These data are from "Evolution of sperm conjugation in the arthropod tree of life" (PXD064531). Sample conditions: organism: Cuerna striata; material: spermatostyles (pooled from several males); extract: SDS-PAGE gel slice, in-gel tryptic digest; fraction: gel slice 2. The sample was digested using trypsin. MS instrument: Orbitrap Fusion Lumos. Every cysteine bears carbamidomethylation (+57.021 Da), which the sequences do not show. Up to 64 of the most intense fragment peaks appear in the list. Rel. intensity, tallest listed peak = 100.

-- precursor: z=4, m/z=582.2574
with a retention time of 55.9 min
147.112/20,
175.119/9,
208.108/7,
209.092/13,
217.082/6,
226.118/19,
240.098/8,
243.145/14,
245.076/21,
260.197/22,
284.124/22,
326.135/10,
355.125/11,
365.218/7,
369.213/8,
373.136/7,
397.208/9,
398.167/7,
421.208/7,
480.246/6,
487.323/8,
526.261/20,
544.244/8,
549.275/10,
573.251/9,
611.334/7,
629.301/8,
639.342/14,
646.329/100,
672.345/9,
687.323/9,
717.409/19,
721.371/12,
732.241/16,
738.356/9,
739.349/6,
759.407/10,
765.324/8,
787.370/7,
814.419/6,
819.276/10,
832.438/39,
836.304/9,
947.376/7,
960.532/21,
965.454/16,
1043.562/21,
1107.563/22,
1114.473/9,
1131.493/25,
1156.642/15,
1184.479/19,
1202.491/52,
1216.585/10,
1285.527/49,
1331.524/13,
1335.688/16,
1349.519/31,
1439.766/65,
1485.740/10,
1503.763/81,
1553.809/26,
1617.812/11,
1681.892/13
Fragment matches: 175.119: y1+, 549.275: y4+, 646.329: y5+, 759.407: y6+, 732.241: b6+, 819.276: b7+, 947.376: b8+, 1202.491: b11+, 1349.519: b12+, 629.301: y5-NH3+, 480.246: y8-H2O++, 1184.479: b11-H2O+, 1285.527: b12-CH4SO+, 1331.524: b12-H2O+, 369.213: int(ALPS)
Peptide: RDDDDDSKPTGM(+15.99)M(+15.99)ALPSWTR
Estimated confidence: 0.90
Could also be: n/a
Modifications: oxidation on M12 and oxidation on M13; Calculated mass: 2325.0002 Da; Error: +0.1 ppm; Bonds covered: 9 of 19; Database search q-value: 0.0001; From protein: Uncharacterized protein (g.39666, A0A1B6F727); Protein positions: 50-69; Precursor neutral mass: 2325.000 Da; Stretches of unproven order: R1-D6, P9-G11, M13-A14, S17-T19
Probably co-isolated: KNPADIM(+15.99)KDTENILK (3+), giving 147.112: y1+, 243.145: b2+, 260.197: y2+, 487.323: y4+, 526.261: b5+, 639.342: b6+, 717.409: y6+, 832.438: y7+, 960.532: y8+, 1107.563: y9+, 1503.763: y13+, 1617.812: y14+